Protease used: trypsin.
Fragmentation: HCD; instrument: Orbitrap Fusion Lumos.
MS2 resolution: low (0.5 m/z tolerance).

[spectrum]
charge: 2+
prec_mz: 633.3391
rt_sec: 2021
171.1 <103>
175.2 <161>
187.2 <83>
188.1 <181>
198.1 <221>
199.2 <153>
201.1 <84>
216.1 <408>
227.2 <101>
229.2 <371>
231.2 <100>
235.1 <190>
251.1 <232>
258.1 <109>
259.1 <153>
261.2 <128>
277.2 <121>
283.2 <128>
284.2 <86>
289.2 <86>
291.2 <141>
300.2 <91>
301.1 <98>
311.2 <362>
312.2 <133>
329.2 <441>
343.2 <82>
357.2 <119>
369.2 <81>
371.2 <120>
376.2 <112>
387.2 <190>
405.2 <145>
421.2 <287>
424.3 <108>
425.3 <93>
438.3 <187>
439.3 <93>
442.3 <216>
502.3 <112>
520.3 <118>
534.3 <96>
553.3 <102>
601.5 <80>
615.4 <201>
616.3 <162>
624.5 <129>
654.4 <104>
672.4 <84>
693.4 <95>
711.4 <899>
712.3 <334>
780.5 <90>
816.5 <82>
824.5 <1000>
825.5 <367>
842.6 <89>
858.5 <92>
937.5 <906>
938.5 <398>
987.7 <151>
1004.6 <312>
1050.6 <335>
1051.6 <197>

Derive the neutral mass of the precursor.
Subtract 1.00728 from the m/z and multiply the result by 2: 1264.664 Da.

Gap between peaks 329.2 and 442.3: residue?
A difference of 113.1 is observed; it matches leucine or isoleucine (L/I), residue mass 113.1.

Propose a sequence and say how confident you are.
- NTIIIGTDFSGK (near certain, 99%)

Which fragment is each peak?
y2-NH3 187.2, a2 188.1, b2-H2O 198.1, b2 216.1, y3 291.2, a3 301.1, b3-H2O 311.2, b3 329.2, y4-NH3 421.2, b4-H2O 424.3, y4 438.3, b4 442.3, y5 553.3, parent-H2O++ 624.5, y6 654.4, y7-H2O 693.4, y7 711.4, y7 13C 712.3, y8 824.5, y8 13C 825.5, y9 937.5, y9 13C 938.5, y10 1050.6, y10 13C 1051.6

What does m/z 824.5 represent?
m/z 824.5 is due to y8, that is, the last 8 residues (IGTDFSGK), charge 1+.